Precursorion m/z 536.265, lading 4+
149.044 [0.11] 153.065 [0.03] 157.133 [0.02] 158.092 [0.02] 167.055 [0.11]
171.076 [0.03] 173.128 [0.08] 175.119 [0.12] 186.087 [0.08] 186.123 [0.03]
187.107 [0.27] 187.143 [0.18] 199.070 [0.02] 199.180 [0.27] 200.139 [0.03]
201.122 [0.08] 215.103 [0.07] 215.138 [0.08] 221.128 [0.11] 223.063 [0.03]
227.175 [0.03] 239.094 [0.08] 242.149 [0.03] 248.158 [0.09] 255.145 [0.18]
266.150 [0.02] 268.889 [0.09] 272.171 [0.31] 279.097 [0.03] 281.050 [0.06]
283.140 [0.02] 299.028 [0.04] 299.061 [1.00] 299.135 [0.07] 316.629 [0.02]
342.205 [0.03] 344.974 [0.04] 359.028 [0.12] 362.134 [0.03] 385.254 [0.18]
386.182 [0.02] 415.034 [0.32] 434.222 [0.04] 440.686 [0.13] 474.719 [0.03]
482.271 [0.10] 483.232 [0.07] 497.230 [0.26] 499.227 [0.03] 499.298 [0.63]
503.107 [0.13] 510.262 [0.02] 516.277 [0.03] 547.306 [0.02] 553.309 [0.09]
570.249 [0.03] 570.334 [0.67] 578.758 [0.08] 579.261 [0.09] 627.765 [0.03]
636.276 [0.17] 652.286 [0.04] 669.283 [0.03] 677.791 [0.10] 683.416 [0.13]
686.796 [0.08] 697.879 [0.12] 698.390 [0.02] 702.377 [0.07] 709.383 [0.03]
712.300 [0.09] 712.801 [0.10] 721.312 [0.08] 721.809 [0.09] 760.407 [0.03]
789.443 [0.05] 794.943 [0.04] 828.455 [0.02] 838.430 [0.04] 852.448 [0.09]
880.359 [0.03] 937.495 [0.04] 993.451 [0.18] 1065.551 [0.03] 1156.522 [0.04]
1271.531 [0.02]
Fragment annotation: {"y1 +R": 175.12, "y2 +P": 272.17, "y3 +L": 385.25, "y4 +N": 499.30, "y5 +A": 570.33, "y6 +L": 683.42, "b3 +TFH": 386.18, "b5 +EH": 652.29, "b7 +NN": 880.36, "b7^2+": 440.69, "b8 +L": 993.45, "b8^2+": 497.23, "b9 +Y": 1156.52, "b9^2+": 578.76, "b10 +D": 1271.53, "b10^2+": 636.28, "b11^2+ +T": 686.80, "y1-NH3": 158.09, "y2-NH3": 255.15, "y4-NH3": 482.27, "y5-NH3": 553.31, "b9-NH3^2+": 570.25, "b10-NH3^2+": 627.77, "b11-H2O^2+": 677.79, "b12-H2O^2+": 721.31, "b12-NH3^2+": 721.81, "a2": 221.13, "int. SL-CO": 173.13, "int. AN": 186.09, "int. SL": 201.12, "int. YD": 279.10, "b9^2+ M+1": 579.26}
Leading candidate: TFHEHNNLYDTSLANLPR
Reliability: 99%
Lower-ranked matches: none in contention
PTMs: none
Formula: C94H140N28O30
Share of listed intensity explained: 49%
Cleavages seen: 13 of 17
Protein: N-terminal acetyltransferase B complex subunit MDM20 (MDM20, Q12387)
Location: 498-515
Neutral mass: 2141.031 Da
Order not fixed by the main ion series: T1-H3, E4-H5

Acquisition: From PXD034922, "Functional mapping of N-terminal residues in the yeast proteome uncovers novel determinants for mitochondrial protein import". Sample origin: Saccharomyces cerevisiae. Recorded for this sample: strain: BY4741; material: cells; genotype: NAT3-protein A tagged; treatment: bait Nat3p (NatB); extract: IgG affinity purification of translating ribosomes (sel-TRAP). enzyme=trypsin. Recorded with HCD fragmentation (instrument: Q Exactive).